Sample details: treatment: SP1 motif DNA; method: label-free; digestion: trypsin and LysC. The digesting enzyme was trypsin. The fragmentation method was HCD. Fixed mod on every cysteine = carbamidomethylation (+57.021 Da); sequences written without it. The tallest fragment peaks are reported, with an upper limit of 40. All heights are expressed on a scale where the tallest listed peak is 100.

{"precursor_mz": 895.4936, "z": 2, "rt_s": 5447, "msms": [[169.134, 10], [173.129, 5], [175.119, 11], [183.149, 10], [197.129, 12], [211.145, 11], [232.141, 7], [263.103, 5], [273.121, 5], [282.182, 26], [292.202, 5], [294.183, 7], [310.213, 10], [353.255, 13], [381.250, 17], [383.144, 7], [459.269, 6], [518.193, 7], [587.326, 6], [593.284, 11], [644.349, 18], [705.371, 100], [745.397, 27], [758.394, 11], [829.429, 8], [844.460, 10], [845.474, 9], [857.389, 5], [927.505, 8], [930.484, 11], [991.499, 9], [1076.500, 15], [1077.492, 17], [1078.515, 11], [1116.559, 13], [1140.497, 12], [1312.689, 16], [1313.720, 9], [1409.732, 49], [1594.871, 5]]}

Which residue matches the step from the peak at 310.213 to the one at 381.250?
The match is alanine (A): gap 71.037, residue mass 71.037.

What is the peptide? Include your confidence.
VPLAPPVWTAPTFTHR
Certainty: 99%

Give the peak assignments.
a2: 169.134
y1: 175.119
internal PL-CO: 183.149
b2: 197.129
internal PL: 211.145
internal PLA: 282.182
b3-H2O: 292.202
internal PPV: 294.183
b3: 310.213
a4: 353.255
b4: 381.250
y12++: 705.371
y6: 758.394
y7: 829.429
y8: 930.484
y9: 1116.559
y11: 1312.689
y12: 1409.732

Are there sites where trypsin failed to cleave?
No missed cleavages.

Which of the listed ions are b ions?
b2, b3 and b4.

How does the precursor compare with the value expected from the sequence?
Expected m/z 895.4910; deviation +2.9 ppm.